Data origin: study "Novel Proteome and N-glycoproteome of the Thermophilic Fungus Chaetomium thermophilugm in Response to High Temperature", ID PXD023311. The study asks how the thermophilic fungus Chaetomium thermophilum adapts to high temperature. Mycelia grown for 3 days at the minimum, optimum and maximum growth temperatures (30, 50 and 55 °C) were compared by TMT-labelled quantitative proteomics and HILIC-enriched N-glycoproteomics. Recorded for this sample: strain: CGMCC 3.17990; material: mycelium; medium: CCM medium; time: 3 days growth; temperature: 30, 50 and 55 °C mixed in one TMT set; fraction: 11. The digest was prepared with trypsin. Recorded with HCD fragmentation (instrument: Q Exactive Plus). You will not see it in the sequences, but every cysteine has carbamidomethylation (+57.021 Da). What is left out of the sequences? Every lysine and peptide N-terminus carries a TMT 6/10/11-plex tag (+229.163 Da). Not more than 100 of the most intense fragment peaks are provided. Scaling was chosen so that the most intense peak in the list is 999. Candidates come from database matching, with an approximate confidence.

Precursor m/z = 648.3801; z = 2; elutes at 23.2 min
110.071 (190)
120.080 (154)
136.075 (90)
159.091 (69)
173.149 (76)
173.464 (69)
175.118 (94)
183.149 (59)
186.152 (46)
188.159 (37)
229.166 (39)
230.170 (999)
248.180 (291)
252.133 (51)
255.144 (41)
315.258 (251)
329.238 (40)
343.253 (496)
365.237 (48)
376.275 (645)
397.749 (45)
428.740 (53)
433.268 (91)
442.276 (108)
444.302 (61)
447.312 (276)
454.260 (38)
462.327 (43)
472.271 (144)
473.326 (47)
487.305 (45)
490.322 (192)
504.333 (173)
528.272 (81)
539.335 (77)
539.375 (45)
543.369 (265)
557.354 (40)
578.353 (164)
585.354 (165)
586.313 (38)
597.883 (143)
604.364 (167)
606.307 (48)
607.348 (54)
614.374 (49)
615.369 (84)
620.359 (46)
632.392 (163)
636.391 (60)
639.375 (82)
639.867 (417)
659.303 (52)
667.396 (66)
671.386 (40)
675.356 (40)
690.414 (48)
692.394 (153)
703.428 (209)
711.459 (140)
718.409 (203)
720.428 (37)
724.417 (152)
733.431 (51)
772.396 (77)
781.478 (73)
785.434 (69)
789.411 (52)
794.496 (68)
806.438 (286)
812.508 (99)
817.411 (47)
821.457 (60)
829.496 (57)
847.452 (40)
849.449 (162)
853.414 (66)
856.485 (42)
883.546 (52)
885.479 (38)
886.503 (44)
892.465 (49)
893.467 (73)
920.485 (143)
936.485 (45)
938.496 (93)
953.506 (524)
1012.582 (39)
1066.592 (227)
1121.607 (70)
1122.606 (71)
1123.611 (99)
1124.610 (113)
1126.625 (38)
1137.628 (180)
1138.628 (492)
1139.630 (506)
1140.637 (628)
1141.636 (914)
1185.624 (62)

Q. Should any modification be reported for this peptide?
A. No, nothing to report.

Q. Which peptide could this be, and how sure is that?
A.
- LFNNMAK - 99%

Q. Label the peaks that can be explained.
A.
120.08: F immonium
230.17: intact tag
315.26: a1
343.25: b1
376.28: y1
447.31: y2
462.33: a2
490.32: b2
578.35: y3
604.36: b3
639.38: parent-H2O^2
639.87: parent-NH3^2
690.41: a4
692.39: y4
718.41: b4
789.41: y5-NH3
806.44: y5
821.46: a5
849.45: b5
920.49: b6
936.49: y6-NH3
953.51: y6